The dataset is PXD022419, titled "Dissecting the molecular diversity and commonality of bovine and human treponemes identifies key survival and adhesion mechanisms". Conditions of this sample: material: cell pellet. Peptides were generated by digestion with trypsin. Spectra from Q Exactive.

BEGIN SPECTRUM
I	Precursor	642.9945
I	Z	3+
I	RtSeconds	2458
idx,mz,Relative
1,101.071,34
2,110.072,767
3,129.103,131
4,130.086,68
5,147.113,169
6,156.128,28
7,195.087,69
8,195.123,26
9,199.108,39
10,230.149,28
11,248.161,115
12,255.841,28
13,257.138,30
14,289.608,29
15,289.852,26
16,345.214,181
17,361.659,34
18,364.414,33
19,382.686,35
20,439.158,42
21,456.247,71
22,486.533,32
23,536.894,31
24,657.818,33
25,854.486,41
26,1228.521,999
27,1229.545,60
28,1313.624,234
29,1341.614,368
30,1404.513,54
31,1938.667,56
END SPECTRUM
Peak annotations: 147.113 y1 +K, 248.161 y2 +T, 345.214 y3 +P, 195.087 b2 +HG, 439.158 b4 +ED, 1228.521 b11, 1341.614 b12 +I, 129.103 y1-H2O, 130.086 y1-NH3, 230.149 y2-H2O, 456.247 y4-NH3, 1313.624 a12, 199.108 int PT, 101.071 Q immonium, 110.072 H immonium
Possible identities:
1. HGEDYLREGGNIIQPTK - very likely, 90%
Calculated monoisotopic mass: 1925.9595 Da; Error: +1.1 ppm; Explained intensity: 85%; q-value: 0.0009